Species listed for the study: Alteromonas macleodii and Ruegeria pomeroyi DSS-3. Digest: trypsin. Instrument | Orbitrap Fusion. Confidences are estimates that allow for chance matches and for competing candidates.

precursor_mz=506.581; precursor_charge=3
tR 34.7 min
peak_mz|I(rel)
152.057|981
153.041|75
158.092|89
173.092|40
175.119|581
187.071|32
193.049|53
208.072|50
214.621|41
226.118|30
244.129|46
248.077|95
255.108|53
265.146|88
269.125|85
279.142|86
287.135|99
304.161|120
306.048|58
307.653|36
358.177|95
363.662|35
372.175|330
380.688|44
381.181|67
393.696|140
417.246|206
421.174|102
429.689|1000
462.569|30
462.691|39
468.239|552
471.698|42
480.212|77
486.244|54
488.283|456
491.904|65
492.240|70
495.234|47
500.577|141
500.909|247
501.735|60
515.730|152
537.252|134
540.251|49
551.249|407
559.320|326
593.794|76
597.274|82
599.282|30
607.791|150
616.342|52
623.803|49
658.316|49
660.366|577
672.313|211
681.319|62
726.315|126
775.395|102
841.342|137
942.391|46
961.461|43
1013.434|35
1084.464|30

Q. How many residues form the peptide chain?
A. Residues: 13.

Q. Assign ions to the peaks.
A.
ion	m/z
y1	175.119
y2	304.161
y3	417.246
y4	488.283
y5	559.320
y6	660.366
y7	775.395
y9	961.461
y11 2+	623.803
y12 3+	468.239
b3 2+	214.621
b4 2+	279.142
b5 2+	307.653
b6 2+	372.175
b7 2+	429.689
b8 2+	480.212
b9 2+	515.730
b10 2+	551.249
b11 2+	607.791
b12 2+	672.313
y1-NH3	158.092
y2-NH3	287.135
b2-NH3	255.108
b4-NH3	540.251
b5-NH3	597.274
b6-NH3	726.315
b6-NH3 2+	363.662
b7-NH3	841.342
b7-NH3 2+	421.174
b8-NH3	942.391
b8-NH3 2+	471.698
b9-NH3	1013.434
b10-NH3	1084.464
b11-NH3 2+	599.282
precursor-H2O 3+	500.577
precursor-NH3 3+	500.909
internal-TA	173.092
internal-EG	187.071
internal-TAA-H2O	226.118
internal-TAA	244.129

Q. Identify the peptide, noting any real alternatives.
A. DRREGEDTAAIER
Probability correct: 99%
Also possible: none